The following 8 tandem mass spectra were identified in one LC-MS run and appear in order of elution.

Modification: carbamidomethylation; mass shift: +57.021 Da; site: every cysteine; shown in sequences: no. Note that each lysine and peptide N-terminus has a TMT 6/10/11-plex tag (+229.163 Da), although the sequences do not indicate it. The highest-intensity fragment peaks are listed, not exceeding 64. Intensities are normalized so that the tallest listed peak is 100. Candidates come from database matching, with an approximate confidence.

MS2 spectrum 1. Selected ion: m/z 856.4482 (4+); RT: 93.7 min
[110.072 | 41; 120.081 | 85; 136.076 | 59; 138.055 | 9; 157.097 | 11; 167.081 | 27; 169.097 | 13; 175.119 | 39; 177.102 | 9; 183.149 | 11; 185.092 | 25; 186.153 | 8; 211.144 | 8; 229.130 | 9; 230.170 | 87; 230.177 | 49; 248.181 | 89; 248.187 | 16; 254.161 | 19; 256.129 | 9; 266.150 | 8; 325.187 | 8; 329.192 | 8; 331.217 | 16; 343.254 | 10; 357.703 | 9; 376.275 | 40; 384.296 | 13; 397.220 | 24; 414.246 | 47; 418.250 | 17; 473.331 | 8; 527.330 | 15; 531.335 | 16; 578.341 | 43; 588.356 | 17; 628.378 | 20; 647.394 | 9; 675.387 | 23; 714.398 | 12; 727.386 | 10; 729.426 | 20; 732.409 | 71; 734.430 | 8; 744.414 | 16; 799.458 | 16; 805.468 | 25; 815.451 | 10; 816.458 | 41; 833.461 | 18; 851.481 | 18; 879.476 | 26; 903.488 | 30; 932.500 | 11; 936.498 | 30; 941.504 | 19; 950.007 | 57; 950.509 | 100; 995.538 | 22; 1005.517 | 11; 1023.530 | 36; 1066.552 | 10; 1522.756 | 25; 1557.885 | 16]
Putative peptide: TSLGSGFGSPSVTDPRPLNPSAYSSTTLPAAR isolated at M+2
Confidence in the match: 0.99
PTMs: only the fixed ones
Calculated mass: 3419.7524 Da
Bonds covered: 18 of 31
Protein match: Plakophilin-4 (PKP4, Q99569)
Peak labels: 175.119 (y1), 414.246 (y4), 527.330 (y5), 628.378 (y6), 729.426 (y7), 816.458 (y8), 903.488 (y9), 1066.552 (y10), 950.007 (y18 2+), 331.217 (b1), 418.250 (b2), 531.335 (b3), 588.356 (b4), 675.387 (b5), 732.409 (b6), 879.476 (b7), 936.498 (b8), 1023.530 (b9), 1522.756 (b14), 229.130 (y2-NH3), 397.220 (y4-NH3), 714.398 (b6-H2O), 1005.517 (b9-H2O), 647.394 (a5), 851.481 (a7), 995.538 (a9), 157.097 (internal-SP-CO), 167.081 (internal-SP-H2O), 169.097 (internal-PA), 183.149 (internal-PL-CO), 185.092 (internal-SP), 211.144 (internal-PL), 254.161 (internal-PR), 256.129 (internal-PSA), 325.187 (internal-PLN), 578.341 (internal-PRPLN), 120.081 (F immonium), 136.076 (Y immonium), 230.170 (whole tag), 950.509 (y18 2+ 13C)

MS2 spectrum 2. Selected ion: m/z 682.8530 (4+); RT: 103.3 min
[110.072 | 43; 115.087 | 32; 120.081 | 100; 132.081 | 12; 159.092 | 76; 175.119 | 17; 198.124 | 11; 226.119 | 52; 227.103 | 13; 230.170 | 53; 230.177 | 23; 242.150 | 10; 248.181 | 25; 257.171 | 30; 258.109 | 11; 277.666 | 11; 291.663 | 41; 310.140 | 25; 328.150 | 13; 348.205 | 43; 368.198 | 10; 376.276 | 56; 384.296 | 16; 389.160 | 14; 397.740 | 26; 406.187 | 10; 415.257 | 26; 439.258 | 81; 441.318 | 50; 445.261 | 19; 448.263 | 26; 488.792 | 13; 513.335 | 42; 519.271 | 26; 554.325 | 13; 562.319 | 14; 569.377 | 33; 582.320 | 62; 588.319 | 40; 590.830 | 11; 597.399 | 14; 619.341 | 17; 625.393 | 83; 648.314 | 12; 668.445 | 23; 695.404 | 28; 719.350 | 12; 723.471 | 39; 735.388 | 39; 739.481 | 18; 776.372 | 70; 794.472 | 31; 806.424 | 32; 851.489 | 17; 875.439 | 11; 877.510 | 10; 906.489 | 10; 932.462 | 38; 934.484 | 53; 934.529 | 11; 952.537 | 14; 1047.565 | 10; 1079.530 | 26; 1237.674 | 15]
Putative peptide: TNHLVTVEGGWPQFGVGAEICAR isolated at M+1
Confidence in the match: 0.99
PTMs: only the fixed ones
Calculated mass: 2726.3802 Da
Bonds covered: 17 of 22
Protein match: Pyruvate dehydrogenase E1 component subunit beta, mitochondrial (PDHB, P11177)
Peak labels: 175.119 (y1), 406.187 (y3), 519.271 (y4), 648.314 (y5), 719.350 (y6), 776.372 (y7), 875.439 (y8), 932.462 (y9), 1079.530 (y10), 445.261 (b2), 582.320 (b3), 291.663 (b3 2+), 695.404 (b4), 348.205 (b4 2+), 794.472 (b5), 397.740 (b5 2+), 448.263 (b6 2+), 562.319 (b8 2+), 590.830 (b9 2+), 1237.674 (b10), 619.341 (b10 2+), 389.160 (y3-NH3), 877.510 (b6-H2O), 439.258 (b6-H2O 2+), 488.792 (b7-H2O 2+), 554.325 (a3), 198.124 (internal-PQ-CO), 226.119 (internal-PQ), 258.109 (internal-GAE), 110.072 (H immonium), 120.081 (F immonium), 159.092 (W immonium), 230.170 (whole tag)

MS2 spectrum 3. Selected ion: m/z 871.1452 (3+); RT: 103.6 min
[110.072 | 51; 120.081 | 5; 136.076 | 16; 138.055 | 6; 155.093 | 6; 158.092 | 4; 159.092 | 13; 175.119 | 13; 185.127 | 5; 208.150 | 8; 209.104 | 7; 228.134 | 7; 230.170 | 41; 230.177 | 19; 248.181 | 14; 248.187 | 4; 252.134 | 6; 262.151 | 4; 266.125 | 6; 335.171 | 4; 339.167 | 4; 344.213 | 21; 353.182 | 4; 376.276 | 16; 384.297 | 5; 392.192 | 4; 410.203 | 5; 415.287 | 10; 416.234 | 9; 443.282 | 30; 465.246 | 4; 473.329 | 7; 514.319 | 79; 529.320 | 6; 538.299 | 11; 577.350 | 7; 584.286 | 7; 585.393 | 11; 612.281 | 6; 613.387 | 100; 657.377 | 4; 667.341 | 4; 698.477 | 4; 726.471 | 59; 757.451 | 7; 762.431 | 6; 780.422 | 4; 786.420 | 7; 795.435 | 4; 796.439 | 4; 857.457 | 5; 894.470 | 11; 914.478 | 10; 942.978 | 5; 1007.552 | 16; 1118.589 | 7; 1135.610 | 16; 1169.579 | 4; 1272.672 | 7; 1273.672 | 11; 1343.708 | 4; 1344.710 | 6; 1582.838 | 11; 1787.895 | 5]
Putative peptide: NVAVIPPGTGMAHQINLEYLSR isolated at M+2
Confidence in the match: 0.99
PTMs: only the fixed ones
Calculated mass: 2608.3998 Da
Bonds covered: 15 of 21
Protein match: Iron-responsive element-binding protein 2 (IREB2, P48200)
Peak labels: 175.119 (y1), 262.151 (y2), 538.299 (y4), 667.341 (y5), 780.422 (y6), 894.470 (y7), 1007.552 (y8), 1135.610 (y9), 1272.672 (y10), 1343.708 (y11), 344.213 (b1), 443.282 (b2), 514.319 (b3), 613.387 (b4), 726.471 (b5), 158.092 (y1-NH3), 1118.589 (y9-NH3), 415.287 (a2), 585.393 (a4), 698.477 (a5), 209.104 (internal-AH), 228.134 (internal-IN), 252.134 (internal-PPG), 266.125 (internal-HQ), 353.182 (internal-PPGT), 410.203 (internal-PPGTG), 110.072 (H immonium), 136.076 (Y immonium), 230.170 (whole tag), 1273.672 (y10 13C), 1344.710 (y11 13C)

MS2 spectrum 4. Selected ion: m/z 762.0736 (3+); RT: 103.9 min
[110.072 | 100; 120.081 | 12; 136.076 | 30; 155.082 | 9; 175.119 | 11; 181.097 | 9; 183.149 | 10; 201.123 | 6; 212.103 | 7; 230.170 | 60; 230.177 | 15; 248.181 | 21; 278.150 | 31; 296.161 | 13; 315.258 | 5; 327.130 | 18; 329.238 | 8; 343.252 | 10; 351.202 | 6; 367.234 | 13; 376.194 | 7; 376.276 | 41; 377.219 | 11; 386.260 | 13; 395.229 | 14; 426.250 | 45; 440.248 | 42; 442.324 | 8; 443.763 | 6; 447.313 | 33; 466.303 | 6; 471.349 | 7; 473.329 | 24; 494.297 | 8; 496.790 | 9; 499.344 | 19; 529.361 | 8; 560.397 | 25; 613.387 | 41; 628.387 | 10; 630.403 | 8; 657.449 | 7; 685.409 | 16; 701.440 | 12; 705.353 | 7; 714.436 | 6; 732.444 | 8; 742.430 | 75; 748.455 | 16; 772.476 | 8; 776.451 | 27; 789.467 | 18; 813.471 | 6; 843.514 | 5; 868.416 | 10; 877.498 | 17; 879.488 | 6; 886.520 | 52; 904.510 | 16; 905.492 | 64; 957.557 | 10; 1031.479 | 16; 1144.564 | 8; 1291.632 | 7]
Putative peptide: LVGEGGHLFLYYTVENSR isolated at M+1
Confidence in the match: 0.99
PTMs: only the fixed ones
Calculated mass: 2282.1898 Da
Bonds covered: 14 of 17
Protein match: Ribosomal oxygenase 1 (RIOX1, Q9H6W3)
Peak labels: 175.119 (y1), 376.194 (y3), 705.353 (y6), 868.416 (y7), 1031.479 (y8), 1144.564 (y9), 1291.632 (y10), 343.252 (b1), 442.324 (b2), 499.344 (b3), 628.387 (b4), 685.409 (b5), 742.430 (b6), 879.488 (b7), 440.248 (b7 2+), 496.790 (b8 2+), 315.258 (a1), 471.349 (a3), 714.436 (a6), 110.072 (H immonium), 120.081 (F immonium), 136.076 (Y immonium), 230.170 (whole tag)

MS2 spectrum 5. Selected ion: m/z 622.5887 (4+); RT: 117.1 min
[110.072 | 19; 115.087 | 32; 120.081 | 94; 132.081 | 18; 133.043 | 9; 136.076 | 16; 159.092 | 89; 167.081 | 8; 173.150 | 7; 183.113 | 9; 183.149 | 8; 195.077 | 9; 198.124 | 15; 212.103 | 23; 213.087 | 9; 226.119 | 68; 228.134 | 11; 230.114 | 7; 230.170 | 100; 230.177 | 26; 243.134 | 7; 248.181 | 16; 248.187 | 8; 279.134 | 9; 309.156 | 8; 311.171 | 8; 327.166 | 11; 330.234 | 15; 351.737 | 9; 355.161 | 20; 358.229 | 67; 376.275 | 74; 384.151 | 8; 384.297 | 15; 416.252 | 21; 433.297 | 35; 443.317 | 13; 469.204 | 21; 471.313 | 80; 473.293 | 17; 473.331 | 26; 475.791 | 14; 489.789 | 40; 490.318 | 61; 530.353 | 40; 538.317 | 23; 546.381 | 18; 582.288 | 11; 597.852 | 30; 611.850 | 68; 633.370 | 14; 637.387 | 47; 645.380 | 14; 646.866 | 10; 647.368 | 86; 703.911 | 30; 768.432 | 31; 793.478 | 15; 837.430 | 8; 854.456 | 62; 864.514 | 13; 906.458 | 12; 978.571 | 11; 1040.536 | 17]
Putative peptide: QLPNGDWPQENIAGVFNK isolated at M+2
Confidence in the match: 0.99
PTMs: only the fixed ones
Calculated mass: 2484.3167 Da
Bonds covered: 9 of 17
Protein match: Lanosterol synthase (LSS, P48449)
Peak labels: 376.275 (y1), 490.318 (y2), 637.387 (y3), 793.478 (y5), 864.514 (y6), 358.229 (b1), 471.313 (b2), 854.456 (b6), 1040.536 (b7), 473.293 (y2-NH3), 837.430 (b6-NH3), 330.234 (a1), 443.317 (a2), 228.134 (internal-AGV), 355.161 (internal-PQE), 384.151 (internal-PNGD), 469.204 (internal-PQEN), 582.288 (internal-PQENI), 120.081 (F immonium), 159.092 (W immonium), 230.170 (whole tag)

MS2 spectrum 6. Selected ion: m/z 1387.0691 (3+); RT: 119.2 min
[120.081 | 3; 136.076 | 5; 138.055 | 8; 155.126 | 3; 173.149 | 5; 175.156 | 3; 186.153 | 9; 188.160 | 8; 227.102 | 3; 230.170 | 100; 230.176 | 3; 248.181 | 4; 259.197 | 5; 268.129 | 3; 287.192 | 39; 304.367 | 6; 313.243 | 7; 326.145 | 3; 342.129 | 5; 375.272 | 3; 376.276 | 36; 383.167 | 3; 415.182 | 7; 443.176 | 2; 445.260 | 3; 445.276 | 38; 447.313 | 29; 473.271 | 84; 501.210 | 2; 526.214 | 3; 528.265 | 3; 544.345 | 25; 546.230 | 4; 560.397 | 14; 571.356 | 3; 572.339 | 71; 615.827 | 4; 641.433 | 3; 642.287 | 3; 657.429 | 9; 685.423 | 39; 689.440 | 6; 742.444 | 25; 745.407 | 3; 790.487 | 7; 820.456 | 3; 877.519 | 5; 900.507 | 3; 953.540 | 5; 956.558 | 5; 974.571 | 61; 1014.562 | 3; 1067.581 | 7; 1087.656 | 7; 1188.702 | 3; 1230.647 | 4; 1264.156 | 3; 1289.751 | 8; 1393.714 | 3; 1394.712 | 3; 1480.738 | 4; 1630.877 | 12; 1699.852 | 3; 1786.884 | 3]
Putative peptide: GWVLGPNNYYSFASQQQKPEDTTIPSTELAK isolated at M+2
Confidence in the match: 0.99
PTMs: only the fixed ones
Calculated mass: 4156.1726 Da
Bonds covered: 21 of 30
Protein match: 26S proteasome non-ATPase regulatory subunit 8 (PSMD8, P48556)
Peak labels: 376.276 (y1), 447.313 (y2), 560.397 (y3), 689.440 (y4), 790.487 (y5), 877.519 (y6), 974.571 (y7), 1087.656 (y8), 1188.702 (y9), 1289.751 (y10), 1630.877 (y13), 287.192 (b1), 473.271 (b2), 572.339 (b3), 685.423 (b4), 742.444 (b5), 953.540 (b7), 1067.581 (b8), 1230.647 (b9), 1393.714 (b10), 1480.738 (b11), 1264.156 (b18 2+), 956.558 (y7-H2O), 1699.852 (y26-NH3 2+), 259.197 (a1), 445.276 (a2), 544.345 (a3), 657.429 (a4), 227.102 (internal-PE), 326.145 (internal-PNN), 342.129 (internal-PED), 383.167 (internal-GPNN), 415.182 (internal-PSTE), 443.176 (internal-PEDT), 528.265 (internal-PSTEL), 120.081 (F immonium), 136.076 (Y immonium), 230.170 (whole tag), 1394.712 (b10 13C)

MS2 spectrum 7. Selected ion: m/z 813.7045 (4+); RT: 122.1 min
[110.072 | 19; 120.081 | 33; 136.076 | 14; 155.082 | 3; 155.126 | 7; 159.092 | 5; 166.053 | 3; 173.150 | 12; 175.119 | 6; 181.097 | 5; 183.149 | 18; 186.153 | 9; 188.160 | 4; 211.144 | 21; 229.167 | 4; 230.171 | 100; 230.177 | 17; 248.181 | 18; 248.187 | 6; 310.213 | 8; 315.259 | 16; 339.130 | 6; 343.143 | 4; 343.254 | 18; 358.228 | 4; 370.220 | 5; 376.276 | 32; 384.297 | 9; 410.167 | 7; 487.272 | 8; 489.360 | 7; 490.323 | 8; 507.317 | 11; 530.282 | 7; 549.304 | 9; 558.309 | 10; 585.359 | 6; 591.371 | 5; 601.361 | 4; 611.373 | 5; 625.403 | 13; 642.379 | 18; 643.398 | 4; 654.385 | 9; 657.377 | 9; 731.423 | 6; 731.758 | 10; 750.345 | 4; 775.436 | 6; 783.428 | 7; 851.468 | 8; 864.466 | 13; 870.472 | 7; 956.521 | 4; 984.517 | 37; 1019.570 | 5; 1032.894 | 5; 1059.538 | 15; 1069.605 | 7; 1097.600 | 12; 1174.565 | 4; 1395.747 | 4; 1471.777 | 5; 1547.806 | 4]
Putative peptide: IFTTGDVNKDGKLDFEEFMK isolated at M+1
Confidence in the match: 0.99
PTMs: only the fixed ones
Calculated mass: 3249.7767 Da
Bonds covered: 11 of 19
Protein match: Mitochondrial adenyl nucleotide antiporter SLC25A24 (SLC25A24, Q6NUK1)
Peak labels: 376.276 (y1), 507.317 (y2), 654.385 (y3), 783.428 (y4), 1059.538 (y6), 1174.565 (y7), 851.468 (y10 2+), 343.254 (b1), 490.323 (b2), 591.371 (b3), 864.466 (b6), 775.436 (b10 2+), 731.423 (b14 3+), 315.259 (a1), 643.398 (internal-DGKL), 120.081 (F immonium), 230.171 (whole tag), 731.758 (b14 3+ 13C)

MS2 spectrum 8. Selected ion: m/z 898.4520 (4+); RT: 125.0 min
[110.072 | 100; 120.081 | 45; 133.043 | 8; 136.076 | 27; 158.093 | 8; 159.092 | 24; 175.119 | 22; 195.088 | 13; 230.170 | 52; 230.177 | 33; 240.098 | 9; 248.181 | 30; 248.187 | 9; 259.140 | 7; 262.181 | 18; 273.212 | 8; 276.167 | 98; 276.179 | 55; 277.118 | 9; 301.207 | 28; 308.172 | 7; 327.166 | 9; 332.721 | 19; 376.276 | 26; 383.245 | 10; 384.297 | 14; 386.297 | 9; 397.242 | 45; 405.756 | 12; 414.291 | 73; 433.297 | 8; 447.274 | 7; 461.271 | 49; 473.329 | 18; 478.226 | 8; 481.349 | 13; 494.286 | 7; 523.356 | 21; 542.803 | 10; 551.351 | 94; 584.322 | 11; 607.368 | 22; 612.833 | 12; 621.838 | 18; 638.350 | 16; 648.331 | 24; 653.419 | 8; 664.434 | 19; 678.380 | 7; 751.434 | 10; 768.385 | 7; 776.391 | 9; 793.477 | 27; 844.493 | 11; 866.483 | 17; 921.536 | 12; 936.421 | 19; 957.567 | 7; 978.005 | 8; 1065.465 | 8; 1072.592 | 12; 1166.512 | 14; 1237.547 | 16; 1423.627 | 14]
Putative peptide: ALHLEQYTGLFEQHGLVWATECQGLSDTR isolated at M+2
Confidence in the match: 0.98
PTMs: only the fixed ones
Calculated mass: 3587.7670 Da
Bonds covered: 19 of 28
Protein match: Arf-GAP with Rho-GAP domain, ANK repeat and PH domain-containing protein 1 (ARAP1, Q96P48)
Peak labels: 175.119 (y1), 276.167 (y2), 478.226 (y4), 648.331 (y6), 776.391 (y7), 936.421 (y8), 1065.465 (y9), 1166.512 (y10), 1237.547 (y11), 1423.627 (y12), 301.207 (b1), 414.291 (b2), 551.351 (b3), 276.179 (b3 2+), 664.434 (b4), 332.721 (b4 2+), 793.477 (b5), 397.242 (b5 2+), 921.536 (b6), 461.271 (b6 2+), 542.803 (b7 2+), 621.838 (b9 2+), 678.380 (b10 2+), 158.093 (y1-NH3), 259.140 (y2-NH3), 584.322 (b8-H2O 2+), 612.833 (b9-H2O 2+), 273.212 (a1), 386.297 (a2), 523.356 (a3), 195.088 (internal-HG), 277.118 (internal-FE), 308.172 (internal-HGL), 110.072 (H immonium), 120.081 (F immonium), 133.043 (C(cam) immonium), 136.076 (Y immonium), 159.092 (W immonium), 230.170 (whole tag)

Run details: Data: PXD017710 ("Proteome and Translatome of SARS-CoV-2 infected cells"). The sample under study is from Homo sapiens. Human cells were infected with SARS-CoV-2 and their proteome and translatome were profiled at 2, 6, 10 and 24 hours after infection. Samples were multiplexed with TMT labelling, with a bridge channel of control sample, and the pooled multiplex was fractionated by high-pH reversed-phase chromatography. Protease: trypsin. Recorded with HCD fragmentation (instrument: Q Exactive HF).